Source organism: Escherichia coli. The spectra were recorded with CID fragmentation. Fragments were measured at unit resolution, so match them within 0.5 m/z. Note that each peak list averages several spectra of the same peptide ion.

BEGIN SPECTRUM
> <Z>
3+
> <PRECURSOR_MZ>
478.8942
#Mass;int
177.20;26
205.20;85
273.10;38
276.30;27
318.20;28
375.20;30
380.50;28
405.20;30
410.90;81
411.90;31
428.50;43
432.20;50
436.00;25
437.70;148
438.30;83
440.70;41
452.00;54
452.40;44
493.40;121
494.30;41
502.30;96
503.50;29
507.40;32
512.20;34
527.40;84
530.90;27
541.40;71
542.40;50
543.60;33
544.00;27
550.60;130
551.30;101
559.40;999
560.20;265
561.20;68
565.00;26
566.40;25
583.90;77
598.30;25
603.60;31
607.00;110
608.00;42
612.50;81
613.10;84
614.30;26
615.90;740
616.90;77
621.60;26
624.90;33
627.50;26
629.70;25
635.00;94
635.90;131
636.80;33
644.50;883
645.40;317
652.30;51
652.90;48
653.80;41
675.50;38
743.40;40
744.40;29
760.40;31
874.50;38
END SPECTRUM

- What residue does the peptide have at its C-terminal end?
  Lysine (K).

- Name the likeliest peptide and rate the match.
  1. FGINENM(ox)THVEK, almost certain

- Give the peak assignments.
  b2 = 205.20; b3 = 318.20; y3 = 375.20; y10 3+ = 410.90; b4 = 432.20; y7 2+ = 437.70; y8-H2O 2+ = 493.40; y8 2+ = 502.30; y4 = 512.20; y9 2+ = 559.40; y10-H2O 2+ = 607.00; y5 = 613.10; y10 2+ = 615.90; b11-H2O 2+ or y11-NH3 2+ = 635.90; y11 2+ = 644.50; y6 = 760.40; y7 = 874.50

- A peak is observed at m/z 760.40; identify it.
  The annotation at m/z 760.40 is y6, which stands for the last 6 residues (MTHVEK), charge 1+.

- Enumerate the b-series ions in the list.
  b2, b3 and b4.

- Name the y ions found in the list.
  y3, y4, y5, y6, y7, y8, y9, y10 and y11.